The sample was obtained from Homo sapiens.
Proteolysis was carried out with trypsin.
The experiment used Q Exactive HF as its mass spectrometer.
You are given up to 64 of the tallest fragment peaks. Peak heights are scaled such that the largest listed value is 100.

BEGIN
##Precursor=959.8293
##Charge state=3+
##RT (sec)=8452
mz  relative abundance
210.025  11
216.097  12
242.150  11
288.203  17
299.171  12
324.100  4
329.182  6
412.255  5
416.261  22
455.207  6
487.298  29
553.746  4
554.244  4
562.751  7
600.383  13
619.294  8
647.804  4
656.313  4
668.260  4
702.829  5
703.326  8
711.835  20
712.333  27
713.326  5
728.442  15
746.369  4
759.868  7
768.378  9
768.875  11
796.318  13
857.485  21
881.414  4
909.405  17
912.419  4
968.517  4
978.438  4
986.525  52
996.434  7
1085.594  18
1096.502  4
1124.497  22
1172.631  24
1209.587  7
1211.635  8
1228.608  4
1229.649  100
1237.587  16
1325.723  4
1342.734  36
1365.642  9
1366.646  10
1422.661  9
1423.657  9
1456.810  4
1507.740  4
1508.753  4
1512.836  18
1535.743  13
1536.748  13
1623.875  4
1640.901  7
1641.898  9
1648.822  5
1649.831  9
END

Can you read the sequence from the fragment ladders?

With m/z 959.8293 and charge 3+, the precursor has a neutral mass of 2876.466 Da.

y series, reading in from the C-terminus, initial value water plus a proton (19.018):
y2 288.203: +269.185 = perhaps L/I + R (order unknown)
y3 416.261: +128.058 = Q
y4 487.298: +71.037 = A
y5 600.383: +113.085 = L/I
y6 728.442: +128.059 = Q
y7 857.485: +129.043 = E
y8 986.525: +129.040 = E
y9 1085.594: +99.069 = V
y10 1172.631: +87.037 = S
y11 1229.649: +57.018 = G
y12 1342.734: +113.085 = L/I
y14 1512.836: +170.102 = perhaps A + V, or G + L/I (order unknown)
y15 1640.901: +128.065 = Q
The last y ion falls 1236.57 short of MH+, which corresponds to an open gap

For the b series, read from the N-terminus and start from a proton (1.007):
b 668.260: +667.253 = an open gap
b 796.318: +128.058 = Q
b 909.405: +113.087 = L/I
b 996.434: +87.029 = S
b 1124.497: +128.063 = Q
b 1237.587: +113.090 = L/I
b 1365.642: +128.055 = Q
b 1422.661: +57.019 = G
b 1535.743: +113.082 = L/I
b 1648.822: +113.079 = L/I

Result: (667.253 Da)QLSQLQGLLGSVEEQLAQ(269.185 Da), incomplete where a mass is shown. L stands for leucine or isoleucine, which have the same mass.

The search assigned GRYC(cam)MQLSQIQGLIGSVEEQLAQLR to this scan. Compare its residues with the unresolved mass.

Gap 667.253 -> GRYC(cam)M (667.257)
Gap 269.185 -> LR (269.185)
Calculated mass 2876.464 Da; observed 2876.466 Da.

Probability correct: 99%
Fragment matches: 288.203 y2; 416.261 y3; 487.298 y4; 600.383 y5; 728.442 y6; 857.485 y7; 986.525 y8; 1085.594 y9; 1172.631 y10; 1229.649 y11; 1342.734 y12; 1512.836 y14; 1640.901 y15; 668.260 b5; 796.318 b6; 909.405 b7; 455.207 b7++; 996.434 b8; 1124.497 b9; 562.751 b9++; 1237.587 b10; 619.294 b10++; 1365.642 b11; 1422.661 b12; 711.835 b12++; 1535.743 b13; 768.378 b13++; 1648.822 b14; 968.517 y8-H2O; 1211.635 y11-H2O; 1623.875 y15-NH3; 553.746 b9-H2O++; 554.244 b9-NH3++; 702.829 b12-H2O++; 703.326 b12-NH3++; 759.868 b13-NH3++; 881.414 a7; 1096.502 a9; 1209.587 a10; 1507.740 a13; 216.097 int. SQ; 242.150 int. QL; 299.171 int. IQG; 324.100 int. YC(cam); 329.182 int. QLS; 412.255 int. IQGL; 712.333 b12++ isotope; 768.875 b13++ isotope; 1366.646 b11 isotope; 1423.657 b12 isotope; 1508.753 a13 isotope; 1536.748 b13 isotope; 1641.898 y15 isotope; 1649.831 b14 isotope